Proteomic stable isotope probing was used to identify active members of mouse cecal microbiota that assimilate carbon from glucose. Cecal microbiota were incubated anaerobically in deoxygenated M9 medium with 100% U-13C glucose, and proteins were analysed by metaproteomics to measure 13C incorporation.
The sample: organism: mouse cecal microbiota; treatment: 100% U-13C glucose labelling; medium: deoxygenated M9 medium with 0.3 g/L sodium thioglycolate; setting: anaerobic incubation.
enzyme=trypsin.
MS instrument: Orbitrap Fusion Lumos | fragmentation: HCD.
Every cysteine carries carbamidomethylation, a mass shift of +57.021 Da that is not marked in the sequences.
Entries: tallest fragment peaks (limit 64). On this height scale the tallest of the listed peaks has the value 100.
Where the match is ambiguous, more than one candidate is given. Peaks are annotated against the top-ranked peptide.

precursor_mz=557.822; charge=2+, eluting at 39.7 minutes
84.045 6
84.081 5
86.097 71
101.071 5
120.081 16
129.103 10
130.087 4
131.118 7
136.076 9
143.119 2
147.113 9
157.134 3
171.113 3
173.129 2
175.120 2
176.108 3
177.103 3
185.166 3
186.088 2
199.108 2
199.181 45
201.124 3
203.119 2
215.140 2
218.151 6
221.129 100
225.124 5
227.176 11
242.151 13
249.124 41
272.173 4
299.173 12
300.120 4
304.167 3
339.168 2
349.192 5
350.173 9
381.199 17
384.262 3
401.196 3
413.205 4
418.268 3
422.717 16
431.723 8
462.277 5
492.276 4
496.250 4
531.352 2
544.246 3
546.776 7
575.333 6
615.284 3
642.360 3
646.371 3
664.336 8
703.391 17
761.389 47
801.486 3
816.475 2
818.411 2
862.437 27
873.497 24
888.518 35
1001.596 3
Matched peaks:
  175.120 y1
  272.173 y2
  575.333 y5
  646.371 y6
  703.391 y7
  816.475 y8
  873.497 y9
  242.151 b2
  299.173 b3
  225.124 b2-NH3
  186.088 internal-GAG
  304.167 internal-GFV
  84.045 Q-NH3 immonium
  86.097 L/I immonium
  101.071 Q immonium
  120.081 F immonium
Proposed peptide: IQGIGAGFVPR
Conf.: very strong
Next best: none
Share of listed intensity explained: 27%
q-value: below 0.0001
Precursor neutral mass: 1113.629 Da
Further peaks fit a co-eluting peptide: IISGNVLTGIK (2+, m/z 557.84): y1 147.113, b2 227.176, y4 418.268, y5 531.352, y8 801.486, y9 888.518, y10 1001.596